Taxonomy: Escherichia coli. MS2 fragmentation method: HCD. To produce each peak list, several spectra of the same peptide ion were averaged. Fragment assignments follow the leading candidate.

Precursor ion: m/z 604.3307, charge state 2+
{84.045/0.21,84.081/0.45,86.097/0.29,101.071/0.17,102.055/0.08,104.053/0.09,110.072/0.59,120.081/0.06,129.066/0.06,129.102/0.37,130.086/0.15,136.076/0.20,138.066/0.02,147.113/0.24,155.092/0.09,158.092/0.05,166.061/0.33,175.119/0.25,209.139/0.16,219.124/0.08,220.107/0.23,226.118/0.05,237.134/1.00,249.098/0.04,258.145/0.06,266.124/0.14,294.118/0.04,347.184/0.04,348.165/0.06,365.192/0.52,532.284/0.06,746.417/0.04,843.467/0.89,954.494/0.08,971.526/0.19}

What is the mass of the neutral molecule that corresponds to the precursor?
1206.647 Da, calculated as (m/z − 1.00728) × 2.

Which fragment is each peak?
  175.12 y1 +R
  532.28 y5
  746.42 y7 +TL
  843.47 y8 +P
  971.53 y9 +Q
  237.13 b2 +VH
  365.19 b3 +Q
  158.09 y1-NH3
  954.49 y9-NH3
  219.12 b2-H2O
  347.18 b3-H2O
  348.17 b3-NH3
  209.14 a2
  226.12 internal QP
  266.12 internal HQ
  84.05 imm Q-NH3
  86.10 imm L/I
  101.07 imm Q
  110.07 imm H

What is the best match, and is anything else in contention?
VHQPTLSAAQR
Certainty: secure, 99%